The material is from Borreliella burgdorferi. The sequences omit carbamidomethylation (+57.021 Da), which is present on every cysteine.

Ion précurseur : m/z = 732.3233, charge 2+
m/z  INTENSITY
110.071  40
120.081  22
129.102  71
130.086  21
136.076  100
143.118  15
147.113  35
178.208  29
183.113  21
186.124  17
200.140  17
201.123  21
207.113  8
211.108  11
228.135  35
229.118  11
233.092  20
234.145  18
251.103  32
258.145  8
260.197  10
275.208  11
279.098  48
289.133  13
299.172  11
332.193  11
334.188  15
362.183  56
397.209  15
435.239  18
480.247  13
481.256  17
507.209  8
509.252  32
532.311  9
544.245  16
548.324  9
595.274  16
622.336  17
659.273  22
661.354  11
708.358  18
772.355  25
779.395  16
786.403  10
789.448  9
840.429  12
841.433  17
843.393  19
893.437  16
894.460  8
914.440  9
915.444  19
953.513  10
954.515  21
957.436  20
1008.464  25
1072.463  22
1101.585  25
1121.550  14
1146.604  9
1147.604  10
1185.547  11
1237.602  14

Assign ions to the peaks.
y1 +K = 147.113, y2 +S = 234.145, y3 +Y = 397.209, y4 +M(ox) = 544.245, y5 +D = 659.273, y6 +L = 772.355, y7 +A = 843.393, y8 +N = 957.436, y9 +D = 1072.463, y10 +L = 1185.547, b2 +YD = 279.098, b4 +LD = 507.209, y1-H2O = 129.102, y1-NH3 = 130.086, y4-CH4SO = 480.247, y5-CH4SO = 595.274, y6-CH4SO = 708.358, y7-CH4SO = 779.395, y8-CH4SO = 893.437, y9-CH4SO = 1008.464, y10-CH4SO = 1121.550, a2 = 251.103, NAL internal = 299.172, immonium Y = 136.076

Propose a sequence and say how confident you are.
1. YDLDNALDM(ox)YSK	near certain, 99%

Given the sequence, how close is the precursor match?
The calculated m/z equals 732.3216; accordingly, the error equals +2.3 ppm.